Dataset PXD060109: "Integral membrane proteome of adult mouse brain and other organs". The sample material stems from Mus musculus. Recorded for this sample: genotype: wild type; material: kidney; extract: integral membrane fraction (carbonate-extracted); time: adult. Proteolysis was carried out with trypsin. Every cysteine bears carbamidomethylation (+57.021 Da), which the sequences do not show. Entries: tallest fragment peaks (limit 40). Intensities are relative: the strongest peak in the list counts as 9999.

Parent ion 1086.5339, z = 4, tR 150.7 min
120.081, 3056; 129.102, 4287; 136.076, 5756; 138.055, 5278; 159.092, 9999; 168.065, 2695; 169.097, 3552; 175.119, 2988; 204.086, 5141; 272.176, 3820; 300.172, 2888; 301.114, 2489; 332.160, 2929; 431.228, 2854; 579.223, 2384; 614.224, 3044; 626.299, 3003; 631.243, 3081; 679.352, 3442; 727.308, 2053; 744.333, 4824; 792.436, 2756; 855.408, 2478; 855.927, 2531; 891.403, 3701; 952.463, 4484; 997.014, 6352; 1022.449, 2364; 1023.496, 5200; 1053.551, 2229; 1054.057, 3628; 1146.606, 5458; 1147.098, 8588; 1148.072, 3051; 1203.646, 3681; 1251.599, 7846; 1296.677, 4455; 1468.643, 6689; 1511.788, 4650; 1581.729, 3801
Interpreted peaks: 175.119 (y1 +R), 679.352 (y5), 792.436 (y6 +L), 952.463 (y7 +C), 1023.496 (y8 +A), 1251.599 (y10 +PM), 626.299 (y10(2+)), 1468.643 (y12 +GC), 1581.729 (y13 +L), 855.408 (y14(2+) +K), 997.014 (y17(2+) +GLL), 1053.551 (y18(2+) +L), 1146.606 (y19(2+) +W), 301.114 (b3 +QGD), 631.243 (b6 +CVA), 744.333 (b7 +L), 891.403 (b8 +F), 1022.449 (b9 +M), 614.224 (b6-17), 727.308 (b7-17), 169.097 (internal PA), 272.176 (internal WI-28), 300.172 (internal WI), 332.160 (internal PAY), 431.228 (internal PAYV), 120.081 (imm. F), 136.076 (imm. Y), 159.092 (imm. W), 1054.057 (y18(2+) M+1), 1147.098 (y19(2+) M+1)
Possible sequences:
* QGDCVALFMGNEPAYVWIWLGLLKLGCPMACLNYNIR - 0.90
Theoretical neutral mass: 4342.1022 Da | Error: +1.0 ppm | Bond coverage: 17 of 36 | Protein match: Long-chain fatty acid transport protein 2 (Slc27a2, O35488) | Location: 103-139 | Taxon: Mus musculus